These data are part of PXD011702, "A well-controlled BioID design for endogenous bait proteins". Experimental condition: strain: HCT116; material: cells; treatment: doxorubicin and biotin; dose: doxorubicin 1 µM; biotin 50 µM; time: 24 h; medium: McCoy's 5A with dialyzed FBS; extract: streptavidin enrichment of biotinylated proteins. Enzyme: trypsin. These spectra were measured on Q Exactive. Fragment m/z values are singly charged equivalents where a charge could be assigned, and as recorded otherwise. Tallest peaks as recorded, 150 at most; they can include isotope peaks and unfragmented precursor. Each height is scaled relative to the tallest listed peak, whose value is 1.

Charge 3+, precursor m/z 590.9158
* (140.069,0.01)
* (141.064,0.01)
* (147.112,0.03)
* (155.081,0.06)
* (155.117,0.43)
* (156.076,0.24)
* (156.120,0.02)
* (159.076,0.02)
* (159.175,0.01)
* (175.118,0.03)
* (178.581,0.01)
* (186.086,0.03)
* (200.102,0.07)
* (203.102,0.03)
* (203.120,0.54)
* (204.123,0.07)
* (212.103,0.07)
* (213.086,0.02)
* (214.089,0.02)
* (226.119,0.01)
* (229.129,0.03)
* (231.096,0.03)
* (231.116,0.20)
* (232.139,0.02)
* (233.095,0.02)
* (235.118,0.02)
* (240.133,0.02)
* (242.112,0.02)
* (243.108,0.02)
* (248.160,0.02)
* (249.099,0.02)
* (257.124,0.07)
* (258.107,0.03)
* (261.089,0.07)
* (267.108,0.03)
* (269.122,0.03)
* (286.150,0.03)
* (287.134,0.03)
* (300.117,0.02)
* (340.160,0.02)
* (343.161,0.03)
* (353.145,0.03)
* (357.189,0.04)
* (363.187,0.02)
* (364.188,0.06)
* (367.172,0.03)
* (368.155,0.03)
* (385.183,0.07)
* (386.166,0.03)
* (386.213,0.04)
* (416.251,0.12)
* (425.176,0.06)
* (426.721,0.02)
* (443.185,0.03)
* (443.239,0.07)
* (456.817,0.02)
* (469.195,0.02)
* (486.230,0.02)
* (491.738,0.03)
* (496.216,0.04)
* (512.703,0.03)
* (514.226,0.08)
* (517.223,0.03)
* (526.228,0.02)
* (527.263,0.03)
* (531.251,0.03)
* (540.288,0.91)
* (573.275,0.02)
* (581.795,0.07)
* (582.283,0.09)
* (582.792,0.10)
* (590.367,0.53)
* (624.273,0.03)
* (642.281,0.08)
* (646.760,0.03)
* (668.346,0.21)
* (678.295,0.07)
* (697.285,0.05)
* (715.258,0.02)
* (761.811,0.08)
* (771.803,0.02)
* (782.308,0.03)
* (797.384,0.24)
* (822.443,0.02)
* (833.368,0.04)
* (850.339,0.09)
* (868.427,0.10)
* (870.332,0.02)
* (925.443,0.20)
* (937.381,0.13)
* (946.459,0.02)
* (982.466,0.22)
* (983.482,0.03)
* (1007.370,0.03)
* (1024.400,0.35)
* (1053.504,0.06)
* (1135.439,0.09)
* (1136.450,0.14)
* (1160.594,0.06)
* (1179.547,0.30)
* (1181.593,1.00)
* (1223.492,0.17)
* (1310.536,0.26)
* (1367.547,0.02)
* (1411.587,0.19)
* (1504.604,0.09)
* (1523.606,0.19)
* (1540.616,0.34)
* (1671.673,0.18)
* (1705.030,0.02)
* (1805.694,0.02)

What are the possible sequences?
VMETSAQSSGDHQEQH (secure)

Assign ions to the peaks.
mz,ion
203.12,a2
1024.40,y9
1540.62,y14
1310.54,y12
156.08,y1
231.12,b2
1523.61,y14-17
1411.59,y13
1671.67,y15
1223.49,y11
937.38,y8
1135.44,y10-17
850.34,y7
761.81,y14-18^2+
204.12,a2 iso1
678.30,y5
697.29,y13-18^2+
386.17,internal-QEQ
512.70,y9^2+
287.13,internal-SAQ
267.11,y2-17
646.76,y12-18^2+
269.12,internal-SAQ-18
1007.37,y9-17
368.16,internal-QEQ-18
469.20,y8^2+

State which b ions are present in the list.
b2.

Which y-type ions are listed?
y1, y5, y7, y8, y9, y11, y12, y13, y14 and y15.

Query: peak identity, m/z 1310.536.
Ion: y12. m/z: 1310.536. Corresponds to the last 12 residues (SAQSSGDHQEQH), charge 1+.